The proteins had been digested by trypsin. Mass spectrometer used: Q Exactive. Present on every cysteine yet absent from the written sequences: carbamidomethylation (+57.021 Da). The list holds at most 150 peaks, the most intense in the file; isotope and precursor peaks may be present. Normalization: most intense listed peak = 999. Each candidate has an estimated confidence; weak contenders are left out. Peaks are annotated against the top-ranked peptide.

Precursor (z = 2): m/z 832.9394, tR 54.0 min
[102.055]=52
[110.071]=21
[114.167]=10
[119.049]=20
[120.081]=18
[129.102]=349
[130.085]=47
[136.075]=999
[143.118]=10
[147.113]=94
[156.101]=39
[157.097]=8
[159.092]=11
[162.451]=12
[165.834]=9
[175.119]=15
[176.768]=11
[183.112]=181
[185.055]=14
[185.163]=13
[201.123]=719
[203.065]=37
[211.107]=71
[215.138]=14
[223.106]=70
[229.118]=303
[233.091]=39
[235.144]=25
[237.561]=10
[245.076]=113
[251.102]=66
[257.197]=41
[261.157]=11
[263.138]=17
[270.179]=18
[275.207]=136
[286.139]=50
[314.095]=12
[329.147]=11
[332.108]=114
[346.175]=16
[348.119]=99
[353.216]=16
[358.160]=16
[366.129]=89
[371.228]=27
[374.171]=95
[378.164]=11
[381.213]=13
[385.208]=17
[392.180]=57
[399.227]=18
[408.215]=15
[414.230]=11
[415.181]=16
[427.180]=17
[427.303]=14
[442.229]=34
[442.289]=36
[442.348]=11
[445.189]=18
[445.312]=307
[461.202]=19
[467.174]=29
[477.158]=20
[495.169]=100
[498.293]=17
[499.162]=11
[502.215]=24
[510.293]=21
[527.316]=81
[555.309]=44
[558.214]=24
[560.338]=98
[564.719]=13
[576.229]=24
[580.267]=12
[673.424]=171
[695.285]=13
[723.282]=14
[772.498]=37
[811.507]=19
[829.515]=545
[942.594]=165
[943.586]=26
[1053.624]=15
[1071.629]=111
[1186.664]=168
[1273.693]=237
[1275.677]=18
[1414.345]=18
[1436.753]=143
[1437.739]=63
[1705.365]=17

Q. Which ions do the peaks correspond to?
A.
mz,ion
147.113,y(1) +K
275.207,y(2) +K
445.312,y(4) +GI
560.338,y(5) +D
673.424,y(6) +L
772.498,y(7) +V
829.515,y(8) +G
942.594,y(9) +I
1071.629,y(10) +E
1186.664,y(11) +D
1273.693,y(12) +S
1436.753,y(13) +Y
229.118,b(2) +EV
392.180,b(3) +Y
723.282,b(6) +SDE
129.102,y(1)-H2O
130.085,y(1)-NH3
257.197,y(2)-H2O
427.303,y(4)-H2O
811.507,y(8)-H2O
1053.624,y(10)-H2O
527.316,y(10)-H2O 2+
211.107,b(2)-H2O
374.171,b(3)-H2O
461.202,b(4)-H2O
576.229,b(5)-H2O
102.055,a(1)
201.123,a(2)
695.285,a(6)
157.097,internal-GV
185.055,internal-SD-H2O
203.065,internal-SD
223.106,internal-YS-CO
233.091,internal-YS-H2O
235.144,internal-VY-CO
245.076,internal-DE
251.102,internal-YS
263.138,internal-VY
270.179,internal-IGV
286.139,internal-LDG
314.095,internal-SDE-H2O
332.108,internal-SDE
348.119,internal-YSD-H2O
358.160,internal-DEI
366.129,internal-YSD
385.208,internal-GVLD
414.230,internal-DGIK
415.181,internal-DEIG
445.189,internal-SDEI
495.169,internal-YSDE
136.075,Y immonium

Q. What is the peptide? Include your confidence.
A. EVYSDEIGVLDGIKK
Certainty: 99%

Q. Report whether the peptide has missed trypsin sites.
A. 1 altogether: after K14.

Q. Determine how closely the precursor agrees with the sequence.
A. The m/z should be 832.9407 in theory, so the error is -1.6 ppm.

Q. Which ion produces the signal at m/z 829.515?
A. m/z 829.515, ion y(8), the last 8 residues (GVLDGIKK), charge 1+.

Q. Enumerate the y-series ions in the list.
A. y1, y2, y4, y5, y6, y7, y8, y9, y10, y11, y12 and y13.